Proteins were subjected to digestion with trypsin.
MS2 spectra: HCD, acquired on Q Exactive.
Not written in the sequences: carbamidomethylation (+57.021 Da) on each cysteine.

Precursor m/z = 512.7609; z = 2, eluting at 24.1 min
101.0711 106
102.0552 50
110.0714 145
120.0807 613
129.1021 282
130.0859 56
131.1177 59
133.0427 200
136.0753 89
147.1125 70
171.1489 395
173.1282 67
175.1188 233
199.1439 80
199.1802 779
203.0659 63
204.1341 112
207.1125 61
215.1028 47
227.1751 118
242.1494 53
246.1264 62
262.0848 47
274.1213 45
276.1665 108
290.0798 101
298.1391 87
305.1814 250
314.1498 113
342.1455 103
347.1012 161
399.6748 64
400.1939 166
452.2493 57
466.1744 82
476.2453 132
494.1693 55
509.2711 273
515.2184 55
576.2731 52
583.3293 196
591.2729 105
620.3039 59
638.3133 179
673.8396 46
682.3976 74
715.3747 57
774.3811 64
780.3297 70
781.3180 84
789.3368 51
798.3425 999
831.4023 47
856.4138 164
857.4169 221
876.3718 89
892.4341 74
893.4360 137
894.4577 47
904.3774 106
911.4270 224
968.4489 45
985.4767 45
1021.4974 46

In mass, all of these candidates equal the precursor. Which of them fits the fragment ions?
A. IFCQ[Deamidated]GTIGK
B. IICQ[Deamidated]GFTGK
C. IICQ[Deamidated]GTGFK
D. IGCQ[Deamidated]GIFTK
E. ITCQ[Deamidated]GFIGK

B

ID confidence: very high, 99%
Matched peaks: 120.0807 is immonium F | 129.1021 is y(1)-H2O | 130.0859 is y(1)-NH3 | 133.0427 is immonium C(cam) | 147.1125 is y(1) | 199.1802 is a(2) | 204.1341 is y(2) | 227.1751 is b(2) | 246.1264 is internal-IC-CO | 262.0848 is internal-CQ[Deamidated]-CO | 274.1213 is internal-IC | 290.0798 is internal-CQ[Deamidated] | 305.1814 is y(3) | 347.1012 is internal-CQ[Deamidated]G | 399.6748 is y(7)^2 | 452.2493 is y(4) | 494.1693 is internal-CQ[Deamidated]GF | 509.2711 is y(5) | 620.3039 is y(6)-H2O | 638.3133 is y(6) | 780.3297 is y(7)-H2O | 781.3180 is y(7)-NH3 | 798.3425 is y(7) | 911.4270 is y(8)